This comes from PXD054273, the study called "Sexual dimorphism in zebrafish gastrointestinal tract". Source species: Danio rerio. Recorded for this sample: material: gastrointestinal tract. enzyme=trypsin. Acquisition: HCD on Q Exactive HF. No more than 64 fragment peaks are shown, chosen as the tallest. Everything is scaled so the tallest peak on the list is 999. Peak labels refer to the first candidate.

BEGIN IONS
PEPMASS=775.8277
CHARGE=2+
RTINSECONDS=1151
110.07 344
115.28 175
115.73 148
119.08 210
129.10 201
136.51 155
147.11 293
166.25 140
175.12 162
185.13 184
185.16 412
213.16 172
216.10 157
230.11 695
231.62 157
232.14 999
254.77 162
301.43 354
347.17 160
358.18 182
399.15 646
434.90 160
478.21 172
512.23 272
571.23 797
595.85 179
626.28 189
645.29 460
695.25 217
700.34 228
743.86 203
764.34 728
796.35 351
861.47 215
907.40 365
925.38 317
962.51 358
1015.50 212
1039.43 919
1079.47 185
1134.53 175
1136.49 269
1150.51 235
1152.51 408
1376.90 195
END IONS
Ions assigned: [(175.12, "y1"), (232.14, "y2"), (347.17, "y3"), (796.35, "y7"), (925.38, "y8"), (1039.43, "y9"), (1152.51, "y10"), (645.29, "y11++"), (399.15, "b3"), (512.23, "b4"), (626.28, "b5"), (478.21, "b8-H2O++"), (110.07, "H immonium")]
Peptide candidates:
1. TC(+57.02)HLNEFAC(+57.02)AN(+0.98)GR | secure, 98%
Mods: carbamidomethylation on C2, carbamidomethylation on C9 and deamidation on N11 | Calculated mass: 1549.6402 Da | Intensity explained: 39% | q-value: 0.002 | Protein's organism: Danio rerio